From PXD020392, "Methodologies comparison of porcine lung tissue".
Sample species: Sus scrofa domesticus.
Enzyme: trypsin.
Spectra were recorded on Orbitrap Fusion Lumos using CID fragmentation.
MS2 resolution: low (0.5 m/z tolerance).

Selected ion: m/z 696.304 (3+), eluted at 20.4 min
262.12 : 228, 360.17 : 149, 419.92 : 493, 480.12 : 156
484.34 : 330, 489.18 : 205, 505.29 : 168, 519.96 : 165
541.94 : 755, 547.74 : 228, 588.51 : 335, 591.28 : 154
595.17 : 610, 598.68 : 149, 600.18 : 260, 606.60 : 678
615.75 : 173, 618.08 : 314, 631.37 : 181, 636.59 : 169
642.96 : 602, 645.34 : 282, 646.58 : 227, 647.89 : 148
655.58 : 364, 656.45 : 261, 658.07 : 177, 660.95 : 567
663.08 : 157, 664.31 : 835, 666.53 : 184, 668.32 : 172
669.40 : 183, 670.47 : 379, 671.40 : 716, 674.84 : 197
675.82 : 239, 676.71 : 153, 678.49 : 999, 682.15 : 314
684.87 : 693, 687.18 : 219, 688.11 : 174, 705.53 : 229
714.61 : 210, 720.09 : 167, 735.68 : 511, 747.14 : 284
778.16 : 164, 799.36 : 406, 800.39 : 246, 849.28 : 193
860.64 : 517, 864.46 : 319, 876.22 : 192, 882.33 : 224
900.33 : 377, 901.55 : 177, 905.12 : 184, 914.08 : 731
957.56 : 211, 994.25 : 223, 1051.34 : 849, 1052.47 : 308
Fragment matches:
ion	m/z
y3 +GQR	360.17
y4 +E	489.18
y5 +E	618.08
y6 +E	747.14
y7 +E	876.22
b2 +(tmt)-IH	480.12
b3 +D	595.17
b5²⁺ +QD	419.92
b6²⁺ +E	484.34
b7²⁺ +D	541.94
b8²⁺ +E	606.60
b9²⁺ +E	670.47
b10²⁺ +E	735.68
b12²⁺ +EE	864.46
y5-H2O	600.18
First choice: (tmt)-IHDQDEDEEEEEGQR (confident)
PTMs: a TMT 6/10/11-plex tag on the N-terminus
Molecular formula: C80[13C]4H128N23[15N]O38
Monoisotopic mass: 2085.8926 Da
Share of listed intensity explained: 27%
From protein: NSFL1 cofactor p47 (NSFL1C, A0A4X1SK81)
Species: Sus scrofa
Measured neutral mass: 2085.890 Da
Cleavage: one end was not made by the enzyme
Residues whose order the peaks leave open: I1-H2, Q4-D5, G13-R15